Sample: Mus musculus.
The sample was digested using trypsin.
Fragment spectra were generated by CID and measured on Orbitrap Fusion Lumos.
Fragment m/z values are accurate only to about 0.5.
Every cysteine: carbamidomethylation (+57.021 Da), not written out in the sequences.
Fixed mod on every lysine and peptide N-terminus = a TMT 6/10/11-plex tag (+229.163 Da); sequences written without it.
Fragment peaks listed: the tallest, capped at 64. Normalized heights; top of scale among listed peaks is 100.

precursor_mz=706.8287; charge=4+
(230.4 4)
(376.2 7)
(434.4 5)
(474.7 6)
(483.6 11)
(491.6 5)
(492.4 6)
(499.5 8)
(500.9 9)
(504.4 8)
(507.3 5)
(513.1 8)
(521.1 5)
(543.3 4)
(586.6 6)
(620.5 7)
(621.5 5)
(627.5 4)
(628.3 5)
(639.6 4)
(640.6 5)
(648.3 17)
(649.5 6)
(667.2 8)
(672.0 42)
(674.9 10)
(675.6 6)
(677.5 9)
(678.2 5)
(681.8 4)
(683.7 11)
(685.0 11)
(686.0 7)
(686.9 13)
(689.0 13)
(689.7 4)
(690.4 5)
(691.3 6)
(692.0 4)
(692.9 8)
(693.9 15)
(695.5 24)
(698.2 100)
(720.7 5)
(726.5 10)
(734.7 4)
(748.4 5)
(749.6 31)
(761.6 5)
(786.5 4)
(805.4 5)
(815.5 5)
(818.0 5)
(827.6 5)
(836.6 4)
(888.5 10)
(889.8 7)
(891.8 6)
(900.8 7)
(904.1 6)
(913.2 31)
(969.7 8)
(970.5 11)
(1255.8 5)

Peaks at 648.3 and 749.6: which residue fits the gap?
The difference is 101.3, which corresponds to threonine (T), residue mass 101.0.

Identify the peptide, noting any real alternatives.
SPENSGSHFCYLTDNHTSVVGMR, confident, 99%

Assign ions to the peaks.
* 500.9 = y_9 2+
* 543.3 = b_3
* 648.3 = y_6
* 649.5 = y_6 iso1
* 692.9 = b_16 3+
* 726.5 = b_5-H2O or b_17 3+
* 748.4 = b_11 2+
* 749.6 = y_7
* 888.5 = b_7
* 913.2 = b_14 2+